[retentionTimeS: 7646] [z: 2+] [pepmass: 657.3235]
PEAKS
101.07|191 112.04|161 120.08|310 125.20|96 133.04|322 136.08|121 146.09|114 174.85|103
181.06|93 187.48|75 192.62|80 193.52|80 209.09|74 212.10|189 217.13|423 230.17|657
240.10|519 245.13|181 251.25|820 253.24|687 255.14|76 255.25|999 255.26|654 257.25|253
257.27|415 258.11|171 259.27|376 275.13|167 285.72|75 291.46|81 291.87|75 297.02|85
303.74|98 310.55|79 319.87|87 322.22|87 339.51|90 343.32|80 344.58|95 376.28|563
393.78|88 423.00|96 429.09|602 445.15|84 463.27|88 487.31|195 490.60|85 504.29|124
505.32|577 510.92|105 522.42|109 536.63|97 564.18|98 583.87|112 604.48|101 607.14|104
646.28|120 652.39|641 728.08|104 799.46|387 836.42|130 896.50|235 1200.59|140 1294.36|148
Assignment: (+42.01)-SQC(+57.02)PFFEK(+229.16)
Assignment confidence: 99%
Mods: acetylation on the N-terminus, carbamidomethylation on C3 and a TMT 6/10/11-plex tag on K8
Chemical formula: C57[13C]4H89N12[15N]O17S
Bonds covered: 6 of 7
Protein: Tryptophan 2,3-dioxygenase (TDO2, A0A3Q2FGT9)
Position in protein: 2-9
Taxon: Cyprinodon variegatus
Stretches of unproven order: S1-Q2
Identified fragments:
ion	m/z
intact tag	230.17
y3	652.39
y2	505.32
y1	376.28
b2-H2O	240.10
y4	799.46
imm(C(cam))	133.04
imm(F)	120.08
y5	896.50
y2-H2O	487.31
imm(Q)	101.07
b2	258.11

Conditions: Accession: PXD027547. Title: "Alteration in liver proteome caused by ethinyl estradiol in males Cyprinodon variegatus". Sample: Cyprinodon variegatus. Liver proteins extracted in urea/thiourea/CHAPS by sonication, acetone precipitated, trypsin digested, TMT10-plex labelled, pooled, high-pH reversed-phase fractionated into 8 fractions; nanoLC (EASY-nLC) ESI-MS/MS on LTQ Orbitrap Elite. Conditions of this sample: run type: fraction series; material: liver; sex: male; TMT mix: 5 ethinyl estradiol 100 ng/L pools and 5 solvent control (DMSO) pools; time: 7 days exposure. Protein cleavage by trypsin. Acquired on LTQ Orbitrap Elite.